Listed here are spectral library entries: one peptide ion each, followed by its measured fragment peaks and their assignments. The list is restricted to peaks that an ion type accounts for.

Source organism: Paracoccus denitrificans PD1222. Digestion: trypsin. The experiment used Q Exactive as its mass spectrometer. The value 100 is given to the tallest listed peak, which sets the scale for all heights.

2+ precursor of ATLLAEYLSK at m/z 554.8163
<peaks>
84.082; 5 (immonium K-NH3)
86.097; 100 (immonium L/I)
129.103; 7 (y1-H2O)
136.076; 6 (immonium Y)
145.097; 23 (a2)
147.113; 6 (y1)
155.082; 8 (b2-H2O)
173.092; 20 (b2)
185.128; 3 (internal LA)
187.144; 8 (internal TL-CO)
197.129; 4 (internal TL-H2O)
199.181; 16 (internal LL-CO)
201.087; 4 (internal AE)
215.139; 6 (internal TL)
227.176; 6 (internal LL)
234.145; 14 (y2)
268.166; 34 (b3-H2O)
286.176; 7 (b3)
314.172; 4 (internal LAE)
347.228; 8 (y3)
364.150; 9 (internal AEY)
477.235; 6 (internal LAEY)
510.294; 10 (y4)
639.337; 9 (y5)
710.372; 35 (y6)
823.456; 24 (y7)
936.542; 11 (y8)
</peaks>
Reliability: 99%

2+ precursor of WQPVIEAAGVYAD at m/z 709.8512
<peaks>
134.045; 9 (y1)
136.076; 100 (immonium Y)
159.092; 33 (immonium W)
169.134; 8 (internal PV-CO)
197.129; 13 (internal PV)
205.082; 26 (y2)
207.113; 30 (internal YA-CO)
235.108; 44 (internal YA)
298.119; 18 (b2-NH3)
310.212; 10 (internal PVI)
315.146; 27 (b2)
320.161; 6 (internal GVY)
368.145; 13 (y3)
439.255; 11 (internal PVIE)
510.295; 7 (internal PVIEA)
581.332; 7 (internal PVIEAA)
824.438; 6 (b7)
952.488; 25 (b9)
</peaks>
Reliability: 99%